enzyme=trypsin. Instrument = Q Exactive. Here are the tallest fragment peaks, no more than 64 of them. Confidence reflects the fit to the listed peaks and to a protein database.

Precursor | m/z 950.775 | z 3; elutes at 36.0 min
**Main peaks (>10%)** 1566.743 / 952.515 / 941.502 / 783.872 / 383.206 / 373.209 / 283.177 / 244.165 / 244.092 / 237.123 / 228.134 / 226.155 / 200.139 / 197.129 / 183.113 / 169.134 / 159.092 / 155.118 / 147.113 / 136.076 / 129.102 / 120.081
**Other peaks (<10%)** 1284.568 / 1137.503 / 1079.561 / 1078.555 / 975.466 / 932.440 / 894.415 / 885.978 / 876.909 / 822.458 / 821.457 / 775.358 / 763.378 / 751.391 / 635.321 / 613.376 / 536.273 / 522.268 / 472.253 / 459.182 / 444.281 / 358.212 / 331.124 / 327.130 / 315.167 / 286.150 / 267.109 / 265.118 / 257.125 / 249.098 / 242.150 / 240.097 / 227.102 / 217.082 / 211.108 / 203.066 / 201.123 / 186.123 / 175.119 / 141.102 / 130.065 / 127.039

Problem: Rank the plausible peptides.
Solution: NISDQQSEPVWPGKFNEMQYNNPK (confident)

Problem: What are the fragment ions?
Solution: 120.08 immonium F, 129.10 y1-18, 136.08 immonium Y, 147.11 y1, 159.09 immonium W, 169.13 int PV-28, 183.11 int IS-18, 186.12 int GK, 197.13 int PV, 200.14 a2, 201.12 int IS, 203.07 int SD, 211.11 b2-17, 217.08 int SE, 226.16 y2-18, 227.10 int EP, 228.13 b2, 244.09 int DQ, 244.17 y2, 257.13 int QQ, 283.18 int PGK, 315.17 b3, 331.12 int SDQ, 358.21 y3, 383.21 int PVW, 459.18 int SDQQ, 472.25 y4, 635.32 y5, 763.38 y6, 775.36 b14-17^2, 783.87 b14^2, 876.91 y14^2, 894.42 y7, 1137.50 y9, 1284.57 b11, 1566.74 b14

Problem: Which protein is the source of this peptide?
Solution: Uncharacterized protein (CC77DRAFT_987662, A0A177DNE1, Alternaria alternata), residues 89 to 112 (shared; other genes: 1).

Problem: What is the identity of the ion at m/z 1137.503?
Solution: Assignment for m/z 1137.503: y9, i.e. the last 9 residues (NEMQYNNPK), charge 1+.